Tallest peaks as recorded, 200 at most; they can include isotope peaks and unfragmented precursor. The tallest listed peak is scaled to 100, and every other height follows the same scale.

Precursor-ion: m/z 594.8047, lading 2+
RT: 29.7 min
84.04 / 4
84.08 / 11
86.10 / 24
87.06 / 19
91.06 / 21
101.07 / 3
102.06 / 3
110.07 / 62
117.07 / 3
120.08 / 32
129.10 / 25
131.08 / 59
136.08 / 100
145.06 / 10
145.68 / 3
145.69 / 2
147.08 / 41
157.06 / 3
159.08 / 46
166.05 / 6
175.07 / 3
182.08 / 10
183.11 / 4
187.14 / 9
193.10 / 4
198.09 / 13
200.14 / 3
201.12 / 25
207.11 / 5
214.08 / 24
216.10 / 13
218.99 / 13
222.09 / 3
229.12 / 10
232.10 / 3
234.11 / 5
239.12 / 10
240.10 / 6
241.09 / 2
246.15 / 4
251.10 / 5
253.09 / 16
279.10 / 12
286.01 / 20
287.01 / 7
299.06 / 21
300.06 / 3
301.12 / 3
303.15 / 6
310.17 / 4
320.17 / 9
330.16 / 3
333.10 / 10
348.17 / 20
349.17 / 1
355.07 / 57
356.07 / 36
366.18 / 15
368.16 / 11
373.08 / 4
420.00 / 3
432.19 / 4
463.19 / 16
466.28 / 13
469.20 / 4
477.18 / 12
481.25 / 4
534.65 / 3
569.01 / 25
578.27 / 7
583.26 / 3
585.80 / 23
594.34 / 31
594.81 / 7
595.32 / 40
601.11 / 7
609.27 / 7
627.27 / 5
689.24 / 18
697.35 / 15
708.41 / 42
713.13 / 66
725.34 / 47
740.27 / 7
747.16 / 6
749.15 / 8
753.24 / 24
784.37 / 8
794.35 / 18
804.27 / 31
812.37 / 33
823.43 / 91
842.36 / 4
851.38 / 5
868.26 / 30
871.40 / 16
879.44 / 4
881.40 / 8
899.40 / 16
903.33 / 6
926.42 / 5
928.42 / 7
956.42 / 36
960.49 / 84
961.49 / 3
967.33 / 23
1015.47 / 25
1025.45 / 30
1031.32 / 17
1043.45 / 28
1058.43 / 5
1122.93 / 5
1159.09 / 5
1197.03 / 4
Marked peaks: 182.08 = y1; 310.17 = y2; 466.28 = y3; 708.41 = y5; 823.43 = y6; 960.49 = y7; 229.12 = b2; 366.18 = b3; 879.44 = b7; 348.17 = b3-H2O; 463.19 = b4-H2O; 232.10 = b4-H2O++; 102.06 = a1; 201.12 = a2; 585.80 = parent-H2O++; 594.81 = parent++; 84.04 = Imm-E-H2O; 84.08 = Imm-K-NH3; 86.10 = Imm-L/I; 110.07 = Imm-H; 136.08 = Imm-Y; 349.17 = b3-H2O M+1; 961.49 = y7 M+1
Plausible peptides:
1) EVHDLERKY, probability 0.99
Formula: C52H81N15O17
Mass error: +1.1 ppm
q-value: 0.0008
Observed mass: 1187.595 Da

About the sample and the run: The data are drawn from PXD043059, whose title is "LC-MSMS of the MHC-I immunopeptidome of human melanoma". Sampled organism(s): Homo sapiens. Experimental condition: extract: MHC class I immunoprecipitated peptides. The peptides were not produced by a protease digestion step. The peptides were measured on orbitrap.